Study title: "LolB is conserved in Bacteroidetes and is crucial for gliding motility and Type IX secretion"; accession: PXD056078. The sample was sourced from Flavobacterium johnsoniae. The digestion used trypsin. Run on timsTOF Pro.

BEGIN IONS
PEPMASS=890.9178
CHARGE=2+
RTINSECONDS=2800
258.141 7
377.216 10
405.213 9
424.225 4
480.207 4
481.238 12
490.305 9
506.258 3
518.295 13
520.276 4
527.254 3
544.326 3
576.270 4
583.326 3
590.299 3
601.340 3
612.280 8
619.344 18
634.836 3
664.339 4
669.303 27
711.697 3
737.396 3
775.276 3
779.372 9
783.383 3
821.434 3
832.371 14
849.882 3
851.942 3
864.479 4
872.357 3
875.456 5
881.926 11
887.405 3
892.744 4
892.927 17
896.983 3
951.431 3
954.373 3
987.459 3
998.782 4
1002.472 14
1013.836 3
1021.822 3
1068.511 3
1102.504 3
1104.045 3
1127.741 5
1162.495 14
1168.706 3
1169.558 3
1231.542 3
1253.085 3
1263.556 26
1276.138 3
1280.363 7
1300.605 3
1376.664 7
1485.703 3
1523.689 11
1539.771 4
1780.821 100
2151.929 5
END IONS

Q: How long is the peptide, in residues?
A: Residue count: 16.

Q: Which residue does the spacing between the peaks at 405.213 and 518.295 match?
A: Between the peaks lies a gap of 113.082, matching leucine or isoleucine (L/I), for which the residue mass is 113.084.

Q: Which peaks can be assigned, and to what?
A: [(258.14, "b3"), (377.22, "a4"), (405.21, "b4"), (424.23, "y3"), (481.24, "y4"), (490.31, "a5"), (518.30, "b5"), (601.34, "b6-H2O"), (612.28, "y5"), (619.34, "b6"), (669.30, "y6"), (779.37, "b7"), (832.37, "y7"), (872.36, "y8-NH3"), (881.93, "p-H2O²⁺"), (1002.47, "y9"), (1162.50, "y10"), (1169.56, "b11"), (1263.56, "y11"), (1300.61, "b12"), (1523.69, "y13")]

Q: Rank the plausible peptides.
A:
- TGVFLTC(+57.02)LGYGMGNYK, probability 99%

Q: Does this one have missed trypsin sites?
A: No missed cleavages.

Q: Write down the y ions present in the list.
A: y3, y4, y5, y6, y7, y9, y10, y11 and y13.

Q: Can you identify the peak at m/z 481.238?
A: The ion at m/z 481.238 is y4, corresponding to the last 4 residues (GNYK), charge 1+.